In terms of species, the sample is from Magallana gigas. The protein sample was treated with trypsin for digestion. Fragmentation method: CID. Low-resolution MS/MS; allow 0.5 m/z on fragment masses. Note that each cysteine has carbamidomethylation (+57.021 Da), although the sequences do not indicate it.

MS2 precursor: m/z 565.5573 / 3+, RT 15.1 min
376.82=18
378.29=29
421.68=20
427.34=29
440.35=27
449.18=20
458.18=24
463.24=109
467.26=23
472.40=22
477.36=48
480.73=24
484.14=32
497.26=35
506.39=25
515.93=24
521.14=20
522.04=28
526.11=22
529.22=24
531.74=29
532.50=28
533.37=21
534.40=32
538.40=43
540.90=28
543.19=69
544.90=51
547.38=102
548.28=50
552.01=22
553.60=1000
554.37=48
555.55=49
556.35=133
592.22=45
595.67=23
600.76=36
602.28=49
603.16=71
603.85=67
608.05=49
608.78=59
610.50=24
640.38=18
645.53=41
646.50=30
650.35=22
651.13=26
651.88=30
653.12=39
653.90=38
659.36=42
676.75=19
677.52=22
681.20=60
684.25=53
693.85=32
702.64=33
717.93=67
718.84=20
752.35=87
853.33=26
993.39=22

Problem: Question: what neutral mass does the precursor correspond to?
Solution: That works out to 1693.650 Da: (m/z − 1.00728) × 3.

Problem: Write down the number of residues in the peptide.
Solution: Length: 15 residues.

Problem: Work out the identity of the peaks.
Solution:
- 378.29: y4
- 477.36: y5
- 592.22: y6
- 752.35: y7
- 853.33: y8
- 458.18: b3
- 684.25: b5
- 463.24: b8-H2O 2+

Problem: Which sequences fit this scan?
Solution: HCCPEGTTCDVSSGK (almost certain, 99%)

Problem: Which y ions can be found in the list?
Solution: y4, y5, y6, y7 and y8.

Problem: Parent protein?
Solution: Granulins domain-containing protein (A0A8W8MQI2), residues 219 to 233 (other genes whose proteins hold it: 3).